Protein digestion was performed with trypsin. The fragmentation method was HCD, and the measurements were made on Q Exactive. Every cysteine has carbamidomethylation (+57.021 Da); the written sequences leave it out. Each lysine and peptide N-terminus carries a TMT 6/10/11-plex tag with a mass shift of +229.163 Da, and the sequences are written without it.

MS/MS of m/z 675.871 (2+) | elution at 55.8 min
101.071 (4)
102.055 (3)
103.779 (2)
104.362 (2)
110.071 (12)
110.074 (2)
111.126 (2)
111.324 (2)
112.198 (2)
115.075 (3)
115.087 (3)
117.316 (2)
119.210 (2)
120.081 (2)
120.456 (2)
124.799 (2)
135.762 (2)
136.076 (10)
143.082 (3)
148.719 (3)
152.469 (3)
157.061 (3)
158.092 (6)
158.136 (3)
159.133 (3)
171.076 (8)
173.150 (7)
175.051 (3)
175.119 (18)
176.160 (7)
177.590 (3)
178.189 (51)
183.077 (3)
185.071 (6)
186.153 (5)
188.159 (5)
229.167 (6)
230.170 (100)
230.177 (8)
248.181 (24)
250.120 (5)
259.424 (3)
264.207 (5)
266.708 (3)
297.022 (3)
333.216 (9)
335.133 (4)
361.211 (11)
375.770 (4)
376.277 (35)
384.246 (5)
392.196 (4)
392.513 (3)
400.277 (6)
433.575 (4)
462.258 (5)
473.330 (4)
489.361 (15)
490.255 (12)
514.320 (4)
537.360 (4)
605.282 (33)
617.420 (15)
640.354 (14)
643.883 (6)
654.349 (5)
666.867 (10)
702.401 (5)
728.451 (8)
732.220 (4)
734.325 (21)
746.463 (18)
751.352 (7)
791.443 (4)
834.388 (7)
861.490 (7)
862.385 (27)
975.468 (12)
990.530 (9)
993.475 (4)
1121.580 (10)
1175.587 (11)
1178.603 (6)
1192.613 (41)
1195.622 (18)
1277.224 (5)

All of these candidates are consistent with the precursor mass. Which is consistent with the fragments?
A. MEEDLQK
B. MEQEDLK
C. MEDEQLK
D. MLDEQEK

Answer: C
The matched b and y ions number 8 for A, 8 for B, 12 for C and 4 for D.

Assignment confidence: secure
Identified fragments: 230.170 is whole tag, 376.277 is y1+, 605.282 is b3+, 862.385 is b5+, 734.325 is b4+, 746.463 is y4+, 617.420 is y3+, 489.361 is y2+, 975.468 is b6+, 490.255 is b2+, 361.211 is b1+, 666.867 is prec-H2O++, 333.216 is a1+, 990.530 is y6+, 728.451 is y4-H2O+, 861.490 is y5+, 834.388 is a5+, 462.258 is a2+, 101.071 is imm(Q), 102.055 is imm(E)